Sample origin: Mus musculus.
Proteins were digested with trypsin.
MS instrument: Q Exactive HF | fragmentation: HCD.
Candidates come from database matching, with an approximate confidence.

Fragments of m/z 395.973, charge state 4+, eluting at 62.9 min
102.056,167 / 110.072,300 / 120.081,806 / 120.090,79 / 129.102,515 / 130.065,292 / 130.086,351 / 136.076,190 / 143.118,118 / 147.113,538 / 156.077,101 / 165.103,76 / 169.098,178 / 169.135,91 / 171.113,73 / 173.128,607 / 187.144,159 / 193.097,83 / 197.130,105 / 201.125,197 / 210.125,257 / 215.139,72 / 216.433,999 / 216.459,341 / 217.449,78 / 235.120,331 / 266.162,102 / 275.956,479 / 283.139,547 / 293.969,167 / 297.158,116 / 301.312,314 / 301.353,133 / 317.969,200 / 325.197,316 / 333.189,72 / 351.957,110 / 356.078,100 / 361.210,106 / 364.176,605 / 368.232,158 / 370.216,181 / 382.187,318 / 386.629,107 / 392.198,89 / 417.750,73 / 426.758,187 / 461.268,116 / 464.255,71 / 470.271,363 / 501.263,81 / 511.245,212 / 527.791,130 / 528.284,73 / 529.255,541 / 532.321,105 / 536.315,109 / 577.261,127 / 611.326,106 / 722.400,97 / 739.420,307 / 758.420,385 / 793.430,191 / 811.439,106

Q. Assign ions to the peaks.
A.
147.113 y1+
739.420 y6+
370.216 y6++
426.758 y7++
470.271 y8++
722.400 y12++
235.120 b2+
382.187 b3+
529.255 b4+
129.102 y1-H2O+
130.086 y1-NH3+
266.162 y2-H2O+
333.189 y5-NH3++
361.210 y6-H2O++
417.750 y7-H2O++
461.268 y8-H2O++
364.176 b3-H2O+
511.245 b4-H2O+
501.263 a4+
392.198 int(PFF)
102.056 imm(E)
110.072 imm(H)
120.081 imm(F)

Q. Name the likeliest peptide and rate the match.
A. HPFFLSLGERIHK
Confidence in the match: 0.99